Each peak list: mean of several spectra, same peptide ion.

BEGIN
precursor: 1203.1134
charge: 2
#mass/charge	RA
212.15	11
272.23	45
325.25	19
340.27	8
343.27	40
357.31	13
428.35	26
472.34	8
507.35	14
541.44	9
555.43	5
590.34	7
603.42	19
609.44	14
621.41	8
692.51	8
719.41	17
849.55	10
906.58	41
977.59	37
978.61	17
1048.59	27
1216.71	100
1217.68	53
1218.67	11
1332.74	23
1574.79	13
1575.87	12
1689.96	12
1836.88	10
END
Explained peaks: 507.35 y5; 849.55 y8; 906.58 y9; 977.59 y10; 1048.59 y11; 1216.71 y13; 1574.79 y17; 1689.96 y18; 1836.88 y19; 272.23 b3; 590.34 y6-H2O; 719.41 y7-NH3; 357.31 a4; 428.35 a5; 541.44 a6; 978.61 y10 isotope; 1217.68 y13 isotope; 1575.87 y17 isotope
Shortlist:
1. SALIAIFDSGVDPAAAGLQTTSDGK (strong, 90%)
PTMs: none | Formula: C104H169N27O38 | Monoisotopic mass: 2404.2122 Da | Backbone bonds with an ion: 10 of 24 | Residues the ladder does not order: S1-L3, I4-I6, S9-D12, P13-A14, L18-T20, T21-K25

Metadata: This sample is of Zea mays origin. Fragment ions were generated by HCD. Fragment masses are of low resolution, good to about 0.5 m/z.